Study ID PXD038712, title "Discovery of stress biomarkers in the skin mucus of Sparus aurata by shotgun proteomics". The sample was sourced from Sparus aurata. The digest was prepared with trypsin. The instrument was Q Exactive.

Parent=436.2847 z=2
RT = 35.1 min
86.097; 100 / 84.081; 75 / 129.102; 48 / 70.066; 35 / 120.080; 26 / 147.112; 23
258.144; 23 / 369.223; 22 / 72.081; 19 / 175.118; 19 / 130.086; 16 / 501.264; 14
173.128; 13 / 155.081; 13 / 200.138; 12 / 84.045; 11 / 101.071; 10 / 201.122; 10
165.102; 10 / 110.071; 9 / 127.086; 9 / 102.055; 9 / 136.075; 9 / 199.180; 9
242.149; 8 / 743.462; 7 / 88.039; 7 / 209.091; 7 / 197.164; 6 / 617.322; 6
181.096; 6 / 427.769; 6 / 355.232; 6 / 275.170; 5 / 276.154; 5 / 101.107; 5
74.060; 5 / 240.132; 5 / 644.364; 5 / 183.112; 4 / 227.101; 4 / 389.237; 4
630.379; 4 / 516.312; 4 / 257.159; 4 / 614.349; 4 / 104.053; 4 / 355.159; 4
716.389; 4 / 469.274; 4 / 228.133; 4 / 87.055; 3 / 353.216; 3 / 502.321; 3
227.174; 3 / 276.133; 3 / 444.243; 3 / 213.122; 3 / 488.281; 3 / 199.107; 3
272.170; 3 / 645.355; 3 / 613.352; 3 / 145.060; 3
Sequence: KLQLLEK (confidence 0.65); or KIQLLEK (confidence 0.30)
The I/L forms fit the peaks equally well.
Peak annotations for the leading candidate: imm E-18 (84.045), imm K-17 (84.081), imm L/I (86.097), imm Q (101.071), a1 (101.107), imm E (102.055), y1-18 (129.102), y1-17 (130.086), y1 (147.112), y2-18 (258.144), y2 (276.154), b3-17 (353.216), internal LQL (355.232), y3 (389.237), parent-17^2 (427.769), y4 (502.321), y5-17 (613.352), y5 (630.379), y6 (743.462)